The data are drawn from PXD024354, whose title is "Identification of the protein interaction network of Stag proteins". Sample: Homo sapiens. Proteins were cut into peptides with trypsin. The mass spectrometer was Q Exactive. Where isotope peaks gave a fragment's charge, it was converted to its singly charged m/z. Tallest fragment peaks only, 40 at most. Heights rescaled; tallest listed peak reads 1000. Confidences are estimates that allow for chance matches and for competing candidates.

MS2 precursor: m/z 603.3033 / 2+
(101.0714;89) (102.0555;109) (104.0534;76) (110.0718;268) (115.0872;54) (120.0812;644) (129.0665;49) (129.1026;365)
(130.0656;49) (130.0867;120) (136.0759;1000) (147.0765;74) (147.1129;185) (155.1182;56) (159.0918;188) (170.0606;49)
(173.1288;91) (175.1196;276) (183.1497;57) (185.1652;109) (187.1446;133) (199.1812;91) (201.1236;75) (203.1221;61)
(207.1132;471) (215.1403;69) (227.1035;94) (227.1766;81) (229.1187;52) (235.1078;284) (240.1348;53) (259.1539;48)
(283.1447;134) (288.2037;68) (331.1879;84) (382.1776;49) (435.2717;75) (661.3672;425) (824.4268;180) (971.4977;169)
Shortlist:
- AYFYPELFR, very strong, 99%
Elemental formula: C61H80N12O14
Calculated mass: 1204.5917 Da
Error: +0.3 ppm
Explained intensity: 58%
Taxon: Bos taurus
Marked peaks:
(101.0714;89)(unassigned) (102.0555;109)(immonium E) (104.0534;76)(unassigned) (110.0718;268)(unassigned) (115.0872;54)(unassigned) (120.0812;644)(immonium F) (129.0665;49)(unassigned) (129.1026;365)(unassigned)
(130.0656;49)(unassigned) (130.0867;120)(unassigned) (136.0759;1000)(immonium Y) (147.0765;74)(unassigned) (147.1129;185)(unassigned) (155.1182;56)(unassigned) (159.0918;188)(unassigned) (170.0606;49)(unassigned)
(173.1288;91)(unassigned) (175.1196;276)(y1+) (183.1497;57)(unassigned) (185.1652;109)(unassigned) (187.1446;133)(unassigned) (199.1812;91)(unassigned) (201.1236;75)(unassigned) (203.1221;61)(unassigned)
(207.1132;471)(a2+) (215.1403;69)(unassigned) (227.1035;94)(PE internal) (227.1766;81)(unassigned) (229.1187;52)(unassigned) (235.1078;284)(b2+) (240.1348;53)(unassigned) (259.1539;48)(unassigned)
(283.1447;134)(unassigned) (288.2037;68)(unassigned) (331.1879;84)(y5++) (382.1776;49)(b3+) (435.2717;75)(y3+) (661.3672;425)(y5+) (824.4268;180)(y6+) (971.4977;169)(y7+)